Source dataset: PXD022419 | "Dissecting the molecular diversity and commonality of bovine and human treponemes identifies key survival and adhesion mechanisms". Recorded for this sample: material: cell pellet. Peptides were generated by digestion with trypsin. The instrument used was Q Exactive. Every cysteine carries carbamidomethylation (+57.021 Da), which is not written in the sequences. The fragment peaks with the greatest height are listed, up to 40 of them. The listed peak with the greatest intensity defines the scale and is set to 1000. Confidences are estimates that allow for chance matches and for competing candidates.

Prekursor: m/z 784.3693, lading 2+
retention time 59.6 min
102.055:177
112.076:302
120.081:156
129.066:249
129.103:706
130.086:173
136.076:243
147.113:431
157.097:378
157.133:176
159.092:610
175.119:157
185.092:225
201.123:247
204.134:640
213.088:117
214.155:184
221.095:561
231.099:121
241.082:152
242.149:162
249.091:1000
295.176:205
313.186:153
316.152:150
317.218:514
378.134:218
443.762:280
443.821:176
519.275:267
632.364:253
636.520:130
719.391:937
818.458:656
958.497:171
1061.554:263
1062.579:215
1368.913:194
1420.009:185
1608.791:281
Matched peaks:
* 102.055 = immonium E
* 129.103 = y1-18
* 130.086 = y1-17
* 147.113 = y1
* 159.092 = immonium W
* 185.092 = b2-64
* 201.123 = int(SL)
* 204.134 = y2
* 213.088 = int(TE-18)
* 221.095 = a2
* 231.099 = int(TE)
* 249.091 = b2
* 316.152 = int(LSD)
* 317.218 = y3
* 378.134 = b3
* 519.275 = y5
* 632.364 = y6
* 719.391 = y7
* 818.458 = y8
* 1061.554 = y10
Proposed peptides: {"M[+15.9949]TEEGWVSLSDLGK": "almost certain"}
PTMs: oxidation on M1
Monoisotopic mass: 1566.7236 Da
Error: +0.3 ppm
Backbone bonds with an ion: 10 of 13